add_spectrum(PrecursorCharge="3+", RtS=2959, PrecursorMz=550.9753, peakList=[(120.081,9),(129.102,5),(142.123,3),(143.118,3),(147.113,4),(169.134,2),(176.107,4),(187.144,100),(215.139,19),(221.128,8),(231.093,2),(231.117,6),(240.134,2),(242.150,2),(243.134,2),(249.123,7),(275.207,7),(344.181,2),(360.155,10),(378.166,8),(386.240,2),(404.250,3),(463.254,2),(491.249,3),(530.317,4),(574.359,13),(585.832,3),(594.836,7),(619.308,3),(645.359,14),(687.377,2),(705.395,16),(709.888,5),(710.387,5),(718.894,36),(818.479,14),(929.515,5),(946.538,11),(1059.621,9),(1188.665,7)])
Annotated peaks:
y1 +K 147.113
y2 +K 275.207
y3 +E 404.250
y5 +GL 574.359
y7 +LM 818.479
y9 +LQ 1059.621
y9^2 530.317
y10 +E 1188.665
y10^2 594.836
y11^2 +T 645.359
y12^2 +F 718.894
b2 +TI 215.139
b4 +FT 463.254
y1-H2O 129.102
y3-H2O 386.240
y10-H2O^2 585.832
y12-H2O^2 709.888
y12-NH3^2 710.387
b6-H2O 687.377
a2 187.144
int FT-CO 221.128
int LQ 242.150
int EL 243.134
int FT 249.123
int TEL 344.181
int FTE-H2O 360.155
int FTE 378.166
int IFTE 491.249
F immonium 120.081
Proposed sequence: TIFTELQLMGLEKK, near certain
Mods: none; Calculated monoisotopic mass: 1649.9062 Da; Precursor mass error: -1.3 ppm; Explained intensity: 85%; Bond coverage: 9 of 13; Order not fixed by the main ion series: T1-I2, L6-Q7, L8-M9, G10-L11

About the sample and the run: The spectra were recorded with HCD fragmentation. Source: synthetic peptides.